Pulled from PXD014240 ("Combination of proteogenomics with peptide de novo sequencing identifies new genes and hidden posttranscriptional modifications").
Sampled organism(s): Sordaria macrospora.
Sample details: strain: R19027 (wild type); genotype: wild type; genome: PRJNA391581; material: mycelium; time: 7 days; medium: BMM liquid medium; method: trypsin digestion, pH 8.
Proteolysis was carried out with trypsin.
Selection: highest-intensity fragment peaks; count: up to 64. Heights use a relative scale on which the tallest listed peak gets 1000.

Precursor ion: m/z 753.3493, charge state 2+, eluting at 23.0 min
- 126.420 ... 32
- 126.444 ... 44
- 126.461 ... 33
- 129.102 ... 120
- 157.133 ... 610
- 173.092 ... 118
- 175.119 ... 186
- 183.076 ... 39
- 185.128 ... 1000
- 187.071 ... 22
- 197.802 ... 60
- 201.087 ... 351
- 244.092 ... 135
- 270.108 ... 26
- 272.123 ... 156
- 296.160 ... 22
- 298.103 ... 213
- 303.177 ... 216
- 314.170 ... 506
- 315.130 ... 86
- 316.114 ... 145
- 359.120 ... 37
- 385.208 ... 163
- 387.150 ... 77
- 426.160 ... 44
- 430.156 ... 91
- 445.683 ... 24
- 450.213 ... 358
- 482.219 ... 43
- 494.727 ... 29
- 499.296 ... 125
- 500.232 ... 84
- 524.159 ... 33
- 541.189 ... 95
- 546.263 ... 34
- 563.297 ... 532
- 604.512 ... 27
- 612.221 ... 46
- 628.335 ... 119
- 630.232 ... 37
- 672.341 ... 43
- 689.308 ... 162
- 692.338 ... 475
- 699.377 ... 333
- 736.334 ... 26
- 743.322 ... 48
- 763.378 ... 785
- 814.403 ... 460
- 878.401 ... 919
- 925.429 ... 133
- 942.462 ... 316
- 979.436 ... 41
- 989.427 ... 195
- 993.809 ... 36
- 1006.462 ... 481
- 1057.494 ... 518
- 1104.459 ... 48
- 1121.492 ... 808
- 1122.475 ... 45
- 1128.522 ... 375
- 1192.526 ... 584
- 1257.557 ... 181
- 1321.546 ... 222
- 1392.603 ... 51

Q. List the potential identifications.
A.
#1 LAEADQDAELM(+15.99)QR, 0.99

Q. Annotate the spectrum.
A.
185.128 → b2
878.401 → y7
1121.492 → y9
763.378 → y6
157.133 → a2
1192.526 → y10
563.297 → y4
1057.494 → y9-CH4SO
314.170 → b3
1006.462 → y8
692.338 → y5
814.403 → y7-CH4SO
1128.522 → y10-CH4SO
450.213 → y3
201.087 → int AE
699.377 → y6-CH4SO
942.462 → y8-CH4SO
303.177 → y2
298.103 → int EAD-H2O
989.427 → y8-NH3
175.119 → y1
385.208 → b4
272.123 → int AEA
316.114 → int EAD
244.092 → int DQ
499.296 → y4-CH4SO
173.092 → int AE-CO
430.156 → int ADQD
315.130 → int ADQ
500.232 → b5
387.150 → int AEAD
1392.603 → y12
743.322 → b7
1104.459 → y9-NH3
482.219 → b5-H2O
183.076 → int AE-H2O
359.120 → int DQD
546.263 → y4-NH3
494.727 → y8-H2O(2+)
187.071 → int AD
296.160 → b3-H2O

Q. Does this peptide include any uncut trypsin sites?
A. No site was missed.

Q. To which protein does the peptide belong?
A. Kinesin motor domain-containing protein (SMACR_04212, A0A8S8ZIR7), residues 682 to 694.

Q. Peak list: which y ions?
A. y1, y2, y3, y4, y5, y6, y7, y8, y9, y10 and y12.

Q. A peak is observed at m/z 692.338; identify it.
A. m/z 692.338 is due to y5, that is, the last 5 residues (ELMQR), charge 1+.